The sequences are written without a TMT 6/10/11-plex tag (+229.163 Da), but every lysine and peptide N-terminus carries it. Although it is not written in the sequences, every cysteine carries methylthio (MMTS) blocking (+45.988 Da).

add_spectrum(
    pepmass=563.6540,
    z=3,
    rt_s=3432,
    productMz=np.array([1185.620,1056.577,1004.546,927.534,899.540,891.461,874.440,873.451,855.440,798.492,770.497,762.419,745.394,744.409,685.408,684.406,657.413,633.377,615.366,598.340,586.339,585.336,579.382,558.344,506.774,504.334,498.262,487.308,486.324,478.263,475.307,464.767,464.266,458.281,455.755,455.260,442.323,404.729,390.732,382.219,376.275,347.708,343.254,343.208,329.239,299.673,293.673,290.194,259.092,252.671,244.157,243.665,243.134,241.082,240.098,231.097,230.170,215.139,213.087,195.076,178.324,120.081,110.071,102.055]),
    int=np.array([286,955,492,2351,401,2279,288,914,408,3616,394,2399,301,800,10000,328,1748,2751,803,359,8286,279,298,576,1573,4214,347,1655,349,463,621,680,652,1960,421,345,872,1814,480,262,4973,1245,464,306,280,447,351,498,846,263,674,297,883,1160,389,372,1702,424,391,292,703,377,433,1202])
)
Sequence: LN[Deamidated]QVLEEEQK, 0.98
Elemental formula: C68[13C]8H127N15[15N]2O25; Monoisotopic mass: 1687.9398 Da; Mass error: +0.2 ppm; Intensity explained: 79%; Bond coverage: 9 of 9; From protein: Ubiquinone biosynthesis protein COQ9, mitochondrial (Coq9, Q8K1Z0); Protein's organism: Mus musculus; Precursor neutral mass: 1687.940 Da
Peak assignments: 376.275 [y1 +K]; 504.334 [y2 +Q]; 252.671 [y2++]; 633.377 [y3 +E]; 762.419 [y4 +E]; 891.461 [y5 +E]; 1004.546 [y6 +L]; 343.254 [b1 +L]; 458.281 [b2 +N[Deamidated]]; 586.339 [b3 +Q]; 685.408 [b4 +V]; 798.492 [b5 +L]; 927.534 [b6 +E]; 1056.577 [b7 +E]; 1185.620 [b8 +E]; 486.324 [y2-H2O]; 487.308 [y2-NH3]; 244.157 [y2-NH3++]; 615.366 [y3-H2O]; 744.409 [y4-H2O]; 745.394 [y4-NH3]; 873.451 [y5-H2O]; 874.440 [y5-NH3]; 558.344 [a3]; 657.413 [a4]; 770.497 [a5]; 899.540 [a6]; 215.139 [internal-LE-CO]; 231.097 [internal-EE-CO]; 241.082 [internal-EE-H2O]; 243.134 [internal-LE]; 259.092 [internal-EE]; 102.055 [immonium E]; 230.170 [whole tag]

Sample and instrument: Taxon: Mus musculus. Recorded for this sample: strain: C57BL/6J; material: quadriceps muscle; extract: TiO2 phosphopeptide enrichment (acetyl-lysine flow-through); sex: female; mixed groups: young, aged, aged + Corylin, pooled reference. For digestion, trypsin was used. For these measurements the instrument was Orbitrap Fusion Lumos.